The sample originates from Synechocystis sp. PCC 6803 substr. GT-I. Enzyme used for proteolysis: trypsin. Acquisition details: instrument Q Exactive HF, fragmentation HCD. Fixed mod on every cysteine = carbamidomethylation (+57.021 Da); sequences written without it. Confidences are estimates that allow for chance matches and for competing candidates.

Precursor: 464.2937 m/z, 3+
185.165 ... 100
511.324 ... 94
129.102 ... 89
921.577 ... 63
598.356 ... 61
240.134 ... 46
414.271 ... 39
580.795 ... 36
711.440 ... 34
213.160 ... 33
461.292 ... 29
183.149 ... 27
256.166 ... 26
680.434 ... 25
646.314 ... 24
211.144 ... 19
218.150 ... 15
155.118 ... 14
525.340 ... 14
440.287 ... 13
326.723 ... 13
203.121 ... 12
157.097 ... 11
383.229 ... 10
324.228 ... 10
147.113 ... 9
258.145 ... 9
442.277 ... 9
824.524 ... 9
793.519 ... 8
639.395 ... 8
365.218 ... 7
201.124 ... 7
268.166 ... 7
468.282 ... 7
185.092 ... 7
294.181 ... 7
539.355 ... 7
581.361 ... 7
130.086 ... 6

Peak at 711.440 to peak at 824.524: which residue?
Taking the difference yields 113.084, in agreement with leucine or isoleucine (L/I), residue mass 113.084.

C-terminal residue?
It is lysine (K).

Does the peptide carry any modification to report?
Modifications to report: none.

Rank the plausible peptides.
LVEKPILSPPVAK, 99%

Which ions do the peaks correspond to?
ion	m/z
y1	147.113
y2	218.150
y4	414.271
y5	511.324
y5^2	256.166
y6	598.356
y7	711.440
y8	824.524
y9	921.577
y9^2	461.292
y10^2	525.340
y12^2	639.395
b2	213.160
b6	680.434
b7	793.519
y1-H2O	129.102
y1-NH3	130.086
y2-NH3	201.124
a2	185.165
int. SP-CO	157.097
int. PI-CO	183.149
int. SP	185.092
int. PI	211.144
int. EK-H2O	240.134
int. EK	258.145
int. PVA	268.166
int. PPV	294.181
int. PIL	324.228
int. PPVA	365.218
int. EKPI	468.282

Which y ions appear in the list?
y1, y2, y4, y5, y6, y7, y8, y9, y10 and y12.